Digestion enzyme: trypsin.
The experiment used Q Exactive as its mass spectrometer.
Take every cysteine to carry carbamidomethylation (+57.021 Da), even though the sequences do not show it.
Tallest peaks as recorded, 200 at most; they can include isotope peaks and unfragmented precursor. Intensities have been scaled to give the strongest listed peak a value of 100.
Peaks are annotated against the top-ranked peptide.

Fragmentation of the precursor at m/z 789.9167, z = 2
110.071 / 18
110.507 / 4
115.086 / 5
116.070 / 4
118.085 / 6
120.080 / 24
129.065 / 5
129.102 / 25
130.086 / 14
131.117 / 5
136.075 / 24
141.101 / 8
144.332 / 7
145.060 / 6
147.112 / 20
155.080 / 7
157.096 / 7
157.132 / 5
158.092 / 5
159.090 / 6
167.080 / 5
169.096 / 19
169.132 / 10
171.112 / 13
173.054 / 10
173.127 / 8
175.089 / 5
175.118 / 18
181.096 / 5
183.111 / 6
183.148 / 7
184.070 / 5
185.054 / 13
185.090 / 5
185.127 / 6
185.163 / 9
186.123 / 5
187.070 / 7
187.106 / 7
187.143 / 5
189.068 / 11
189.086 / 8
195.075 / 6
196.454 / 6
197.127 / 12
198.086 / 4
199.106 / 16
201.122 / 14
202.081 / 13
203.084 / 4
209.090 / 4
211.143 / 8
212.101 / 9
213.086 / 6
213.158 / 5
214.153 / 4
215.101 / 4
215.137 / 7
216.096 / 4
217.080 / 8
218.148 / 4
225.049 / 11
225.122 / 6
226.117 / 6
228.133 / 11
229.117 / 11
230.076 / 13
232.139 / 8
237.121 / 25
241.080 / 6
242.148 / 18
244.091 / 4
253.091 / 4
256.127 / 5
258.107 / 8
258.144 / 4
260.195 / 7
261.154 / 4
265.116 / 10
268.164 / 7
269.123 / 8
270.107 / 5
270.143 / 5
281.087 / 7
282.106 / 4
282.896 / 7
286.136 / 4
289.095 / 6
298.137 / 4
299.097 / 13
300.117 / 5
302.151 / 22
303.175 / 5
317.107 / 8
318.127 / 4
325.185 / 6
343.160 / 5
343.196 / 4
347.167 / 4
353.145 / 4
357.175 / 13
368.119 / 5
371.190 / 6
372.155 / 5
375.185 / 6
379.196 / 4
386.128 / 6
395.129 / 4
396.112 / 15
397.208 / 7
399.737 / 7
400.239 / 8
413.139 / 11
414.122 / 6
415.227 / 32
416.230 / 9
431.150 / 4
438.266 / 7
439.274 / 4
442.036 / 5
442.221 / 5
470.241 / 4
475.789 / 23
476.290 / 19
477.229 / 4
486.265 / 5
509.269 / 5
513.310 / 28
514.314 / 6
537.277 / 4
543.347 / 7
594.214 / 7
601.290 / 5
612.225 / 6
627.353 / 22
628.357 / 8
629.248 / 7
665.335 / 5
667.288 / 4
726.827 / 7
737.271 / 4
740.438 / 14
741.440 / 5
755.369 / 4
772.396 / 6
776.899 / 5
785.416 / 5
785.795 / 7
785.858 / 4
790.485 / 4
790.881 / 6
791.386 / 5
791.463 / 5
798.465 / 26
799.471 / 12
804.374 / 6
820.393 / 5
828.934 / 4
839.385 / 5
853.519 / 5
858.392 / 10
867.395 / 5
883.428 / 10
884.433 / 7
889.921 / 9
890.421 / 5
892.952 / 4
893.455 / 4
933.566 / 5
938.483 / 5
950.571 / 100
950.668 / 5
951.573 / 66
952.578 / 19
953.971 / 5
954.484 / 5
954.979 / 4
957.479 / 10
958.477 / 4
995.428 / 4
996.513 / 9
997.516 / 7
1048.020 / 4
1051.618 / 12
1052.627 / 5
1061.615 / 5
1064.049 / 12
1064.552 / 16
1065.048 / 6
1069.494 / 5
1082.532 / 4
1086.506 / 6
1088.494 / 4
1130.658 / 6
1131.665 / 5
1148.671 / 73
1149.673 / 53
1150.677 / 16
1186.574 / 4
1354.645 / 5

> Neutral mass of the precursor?
1577.819 Da, obtained as 2 × (m/z − 1.00728).

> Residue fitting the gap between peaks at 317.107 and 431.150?
Difference 114.043, in line with asparagine (N) (residue mass 114.043).

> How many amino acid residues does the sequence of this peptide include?
It has 16 residues.

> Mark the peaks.
175.118 y_1
232.139 y_2
303.175 y_3
513.310 y_5
627.353 y_6
740.438 y_7
853.519 y_8
950.571 y_9
475.789 y_9²⁺
1051.618 y_10
1148.671 y_11
173.054 b_2
230.076 b_3
317.107 b_4
431.150 b_5
629.248 b_7
839.385 b_9
158.092 y_1-NH3
1130.658 y_11-H2O
299.097 b_4-H2O
413.139 b_5-H2O
414.122 b_5-NH3
612.225 b_7-NH3
145.060 a_2
202.081 a_3
242.148 int(LAG)
325.185 int(LNP)
438.266 int(PLLN)
203.084 a_3 13C
476.290 y_9²⁺ 13C
514.314 y_5 13C
628.357 y_6 13C
741.440 y_7 13C
951.573 y_9 13C
952.578 y_9 13C2
1052.627 y_10 13C
1131.665 y_11-H2O 13C
1149.673 y_11 13C
1150.677 y_11 13C2

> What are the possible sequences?
DGGSNPTPLLNPLAGR
Match probability: 0.99

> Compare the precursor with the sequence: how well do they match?
The m/z calculates to 789.9154, so the error is +1.7 ppm.

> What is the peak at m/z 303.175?
For m/z 303.175, the assignment is y_3: the last 3 residues (AGR), charge 1+.